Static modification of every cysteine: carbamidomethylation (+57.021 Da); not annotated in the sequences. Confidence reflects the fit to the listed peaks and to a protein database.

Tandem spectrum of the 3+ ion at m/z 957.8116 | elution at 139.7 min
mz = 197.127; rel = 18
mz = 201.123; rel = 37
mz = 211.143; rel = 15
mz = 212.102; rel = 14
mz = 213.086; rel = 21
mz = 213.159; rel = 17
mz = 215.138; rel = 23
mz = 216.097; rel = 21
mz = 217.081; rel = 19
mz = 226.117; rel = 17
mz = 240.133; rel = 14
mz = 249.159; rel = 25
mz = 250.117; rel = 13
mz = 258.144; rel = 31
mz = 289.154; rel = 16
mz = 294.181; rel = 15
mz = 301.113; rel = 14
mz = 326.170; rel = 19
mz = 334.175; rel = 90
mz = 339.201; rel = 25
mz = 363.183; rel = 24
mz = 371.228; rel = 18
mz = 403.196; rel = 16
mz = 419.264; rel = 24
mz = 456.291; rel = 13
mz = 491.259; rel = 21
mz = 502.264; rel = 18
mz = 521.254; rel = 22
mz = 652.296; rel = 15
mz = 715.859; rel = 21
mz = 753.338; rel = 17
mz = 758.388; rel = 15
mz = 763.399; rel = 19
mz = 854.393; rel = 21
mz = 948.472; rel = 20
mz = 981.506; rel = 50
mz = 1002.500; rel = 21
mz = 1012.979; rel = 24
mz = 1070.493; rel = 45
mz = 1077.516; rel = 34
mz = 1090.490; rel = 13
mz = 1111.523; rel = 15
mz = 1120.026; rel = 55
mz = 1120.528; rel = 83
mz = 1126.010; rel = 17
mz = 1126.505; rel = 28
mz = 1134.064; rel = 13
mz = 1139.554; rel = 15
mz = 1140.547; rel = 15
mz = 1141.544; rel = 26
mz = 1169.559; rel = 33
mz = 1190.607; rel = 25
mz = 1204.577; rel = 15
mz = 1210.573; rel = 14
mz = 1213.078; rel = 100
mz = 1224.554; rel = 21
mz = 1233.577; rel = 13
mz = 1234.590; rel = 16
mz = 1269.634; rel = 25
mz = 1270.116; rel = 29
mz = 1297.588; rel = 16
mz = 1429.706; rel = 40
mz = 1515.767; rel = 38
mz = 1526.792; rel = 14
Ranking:
1. LGYISVVDTLRPMTDENLTTMSASEK | 90%
Mods: none; Molecular formula: C122H203N31O44S2; Monoisotopic mass: 2870.4042 Da; Share of listed intensity explained: 37%; Backbone bonds with an ion: 11 of 25; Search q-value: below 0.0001; Protein match: Ankyrin 3 (ANK3, A0A671Z1N5); Position in protein: 777-802; Protein's organism: Sparus aurata; Measured neutral mass: 2870.413 Da
Fragment annotation: 258.144: y2-H2O+; 334.175: b3+; 363.183: y3+; 521.254: y5+; 652.296: y6+; 753.338: y7+; 854.393: y8+; 1012.979: y18++; 1070.493: y19++; 1111.523: y20-NH3++; 1120.026: y20++; 1120.528: y20++ M+1; 1169.559: y21++; 1204.577: y22-NH3++; 1213.078: y22++

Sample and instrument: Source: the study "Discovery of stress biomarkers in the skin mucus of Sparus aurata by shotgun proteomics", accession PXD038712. The sample comes from Sparus aurata. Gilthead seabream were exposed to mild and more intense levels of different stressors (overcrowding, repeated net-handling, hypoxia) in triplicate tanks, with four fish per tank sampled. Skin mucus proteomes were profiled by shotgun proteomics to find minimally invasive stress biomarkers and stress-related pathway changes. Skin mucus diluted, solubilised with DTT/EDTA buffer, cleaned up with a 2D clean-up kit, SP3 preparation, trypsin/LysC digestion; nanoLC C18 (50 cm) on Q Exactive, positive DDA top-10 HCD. Digestion: trypsin. These spectra were measured on Q Exactive.